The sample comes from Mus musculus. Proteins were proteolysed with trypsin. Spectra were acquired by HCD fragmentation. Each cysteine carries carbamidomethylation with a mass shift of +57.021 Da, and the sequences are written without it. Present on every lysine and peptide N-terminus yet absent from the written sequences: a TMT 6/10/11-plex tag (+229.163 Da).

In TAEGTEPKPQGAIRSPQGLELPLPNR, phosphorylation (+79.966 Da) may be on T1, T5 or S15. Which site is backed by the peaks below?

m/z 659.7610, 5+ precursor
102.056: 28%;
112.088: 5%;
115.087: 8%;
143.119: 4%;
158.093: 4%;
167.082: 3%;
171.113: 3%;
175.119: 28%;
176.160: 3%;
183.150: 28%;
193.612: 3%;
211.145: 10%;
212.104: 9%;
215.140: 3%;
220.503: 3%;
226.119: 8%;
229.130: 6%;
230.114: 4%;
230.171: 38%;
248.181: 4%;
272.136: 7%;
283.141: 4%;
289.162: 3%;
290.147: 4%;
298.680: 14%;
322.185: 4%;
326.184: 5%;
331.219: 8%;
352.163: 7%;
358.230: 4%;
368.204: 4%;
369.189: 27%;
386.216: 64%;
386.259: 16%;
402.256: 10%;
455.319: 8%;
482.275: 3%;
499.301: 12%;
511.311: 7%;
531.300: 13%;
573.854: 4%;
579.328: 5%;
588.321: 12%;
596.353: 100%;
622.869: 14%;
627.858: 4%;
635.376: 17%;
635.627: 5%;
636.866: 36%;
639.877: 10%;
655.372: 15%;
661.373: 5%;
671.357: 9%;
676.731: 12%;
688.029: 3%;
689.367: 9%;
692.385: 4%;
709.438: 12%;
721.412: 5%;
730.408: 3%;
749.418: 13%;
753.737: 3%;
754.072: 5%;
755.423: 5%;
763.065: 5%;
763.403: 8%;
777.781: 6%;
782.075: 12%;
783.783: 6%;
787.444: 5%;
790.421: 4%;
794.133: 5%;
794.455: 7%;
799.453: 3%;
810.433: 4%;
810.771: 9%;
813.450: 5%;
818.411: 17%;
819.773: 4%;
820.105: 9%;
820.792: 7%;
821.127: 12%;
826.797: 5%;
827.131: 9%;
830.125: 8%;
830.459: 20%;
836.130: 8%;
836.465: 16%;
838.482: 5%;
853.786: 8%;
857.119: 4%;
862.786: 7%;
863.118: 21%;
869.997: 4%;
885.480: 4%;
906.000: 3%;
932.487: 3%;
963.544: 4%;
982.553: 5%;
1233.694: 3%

The residue carrying it is S15: TAEGTEPKPQGAIRS[Phospho]PQGLELPLPNR. b8(2+) at 636.866, b10(2+) at 749.418 and b6 at 818.411 can be matched with the modification on S15, but not with it on T5. Modification at S15 explains b3 at 531.300, b8(2+) at 636.866 and b6 at 818.411; modification at T1 does not.

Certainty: 0.99
Matched peaks: 175.119 is y1; 289.162 is y2; 386.216 is y3; 193.612 is y3(2+); 499.301 is y4; 596.353 is y5; 298.680 is y5(2+); 709.438 is y6; 838.482 is y7; 1233.694 is y11; 331.219 is b1; 402.256 is b2; 531.300 is b3; 588.321 is b4; 689.367 is b5; 818.411 is b6; 636.866 is b8(2+); 749.418 is b10(2+); 813.450 is b12(2+); 869.997 is b13(2+); 688.029 is b15(3+); 763.065 is b17(3+); 782.075 is b18(3+); 819.773 is b19(3+); 862.786 is b20(3+); 158.093 is y1-NH3; 272.136 is y2-NH3; 368.204 is y3-H2O; 369.189 is y3-NH3; 482.275 is y4-NH3; 579.328 is y5-NH3; 671.357 is b5-H2O; 627.858 is b8-H2O(2+); 982.553 is b15-H3PO4(2+); 661.373 is a5; 790.421 is a6; 143.119 is internal GL-CO; 171.113 is internal GL; 183.150 is internal LP-CO; 211.145 is internal LP; 212.104 is internal PN; 226.119 is internal PQ; 283.141 is internal PQG; 455.319 is internal PK; 102.056 is immonium E; 112.088 is immonium R-NH3; 230.171 is tag ion; 763.403 is b17(3+)+i; 820.105 is b19(3+)+i; 863.118 is b20(3+)+i